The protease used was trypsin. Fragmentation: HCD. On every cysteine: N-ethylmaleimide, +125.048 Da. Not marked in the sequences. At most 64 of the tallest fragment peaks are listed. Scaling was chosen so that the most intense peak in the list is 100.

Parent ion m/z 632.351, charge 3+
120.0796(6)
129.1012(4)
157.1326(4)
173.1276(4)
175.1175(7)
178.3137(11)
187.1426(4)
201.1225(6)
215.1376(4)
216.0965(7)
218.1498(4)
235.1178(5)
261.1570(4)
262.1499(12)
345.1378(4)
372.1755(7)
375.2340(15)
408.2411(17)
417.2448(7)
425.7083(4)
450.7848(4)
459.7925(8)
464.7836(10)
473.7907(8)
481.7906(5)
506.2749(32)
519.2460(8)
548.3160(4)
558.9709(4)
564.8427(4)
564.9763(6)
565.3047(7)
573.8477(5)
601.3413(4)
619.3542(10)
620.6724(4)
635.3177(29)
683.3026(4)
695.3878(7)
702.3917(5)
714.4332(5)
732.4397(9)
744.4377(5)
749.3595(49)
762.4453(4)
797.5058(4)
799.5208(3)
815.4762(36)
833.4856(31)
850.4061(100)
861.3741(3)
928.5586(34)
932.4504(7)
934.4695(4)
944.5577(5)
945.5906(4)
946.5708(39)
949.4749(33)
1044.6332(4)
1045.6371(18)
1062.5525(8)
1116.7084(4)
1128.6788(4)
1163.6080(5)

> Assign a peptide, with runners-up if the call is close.
IAPHTVITLVTNEMISR, 0.99

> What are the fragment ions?
175.1175 y1, 262.1499 y2, 375.2340 y3, 506.2749 y4, 635.3177 y5, 749.3595 y6, 850.4061 y7, 425.7083 y7(2+), 949.4749 y8, 1062.5525 y9, 1163.6080 y10, 619.3542 b6, 732.4397 b7, 833.4856 b8, 417.2448 b8(2+), 946.5708 b9, 473.7907 b9(2+), 1045.6371 b10, 573.8477 b11(2+), 695.3878 b13(2+), 932.4504 y8-NH3, 601.3413 b6-H2O, 714.4332 b7-H2O, 815.4762 b8-H2O, 408.2411 b8-H2O(2+), 928.5586 b9-H2O, 464.7836 b9-H2O(2+), 1128.6788 b11-H2O, 564.8427 b11-H2O(2+), 157.1326 a2, 173.1276 internal TV-CO, 187.1426 internal IT-CO, 201.1225 internal TV, 215.1376 internal IT, 216.0965 internal TN, 235.1178 internal PH, 345.1378 internal TNE, 548.3160 internal PHTVI

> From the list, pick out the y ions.
y1, y2, y3, y4, y5, y6, y7, y8, y9 and y10.

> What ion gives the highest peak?
m/z 850.4061 is assigned as y7, that is, the last 7 residues (TNEMISR), charge 1+.

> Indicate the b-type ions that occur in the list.
b6, b7, b8, b9, b10, b11 and b13.